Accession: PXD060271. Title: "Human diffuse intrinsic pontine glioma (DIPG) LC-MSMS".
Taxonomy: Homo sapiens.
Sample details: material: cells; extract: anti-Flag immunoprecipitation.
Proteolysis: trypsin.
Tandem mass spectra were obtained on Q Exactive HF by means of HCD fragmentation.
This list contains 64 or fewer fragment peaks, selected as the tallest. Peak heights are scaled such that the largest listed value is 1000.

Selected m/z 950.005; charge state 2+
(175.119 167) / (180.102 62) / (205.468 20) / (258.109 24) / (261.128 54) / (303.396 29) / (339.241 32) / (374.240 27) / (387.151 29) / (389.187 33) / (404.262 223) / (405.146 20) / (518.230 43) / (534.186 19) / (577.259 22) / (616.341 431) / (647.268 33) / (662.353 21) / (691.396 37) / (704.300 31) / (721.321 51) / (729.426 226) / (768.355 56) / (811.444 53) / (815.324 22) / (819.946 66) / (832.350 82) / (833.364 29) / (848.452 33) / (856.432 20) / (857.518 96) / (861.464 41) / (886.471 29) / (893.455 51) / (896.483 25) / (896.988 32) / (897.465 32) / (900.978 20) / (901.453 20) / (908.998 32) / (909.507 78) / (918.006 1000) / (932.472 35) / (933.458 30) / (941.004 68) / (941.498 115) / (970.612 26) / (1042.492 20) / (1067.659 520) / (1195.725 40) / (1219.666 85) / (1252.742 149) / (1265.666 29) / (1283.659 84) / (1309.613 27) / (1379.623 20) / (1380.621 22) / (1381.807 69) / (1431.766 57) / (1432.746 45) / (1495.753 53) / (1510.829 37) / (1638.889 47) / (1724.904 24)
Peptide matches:
#1 IM(ox)QEEGQPLKLPDTKR	0.99
Calculated monoisotopic mass: 1897.9931 Da | Intensity explained: 82% | Backbone bonds with an ion: 13 of 15 | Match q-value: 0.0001 | Observed mass: 1897.995 Da | Order not shown by the fragments: P12-D13, T14-K15
Peak annotations: y1+ = 175.119, y3+ = 404.262, y5+ = 616.341, y6+ = 729.426, y7+ = 857.518, y8+ = 970.612, y9+ = 1067.659, y10+ = 1195.725, y11+ = 1252.742, y12++ = 691.396, y13+ = 1510.829, y14+ = 1638.889, y14++ = 819.946, y15++ = 893.455, b2+ = 261.128, b3+ = 389.187, b4+ = 518.230, b5+ = 647.268, b6+ = 704.300, b7+ = 832.350, b9+ = 1042.492, b11+ = 1283.659, b13+ = 1495.753, b15+ = 1724.904, y14-NH3++ = 811.444, y15-CH4SO++ = 861.464, b7-CH4SO+ = 768.355, b7-NH3+ = 815.324, b11-CH4SO+ = 1219.666, b11-H2O+ = 1265.666, prec-CH4SO++ = 918.006, prec-H2O++ = 941.004, prec-NH3++ = 941.498, QE internal = 258.109, PLK internal = 339.241, QEE internal = 387.151, M(ox)QE internal = 405.146, M(ox)QEE internal = 534.186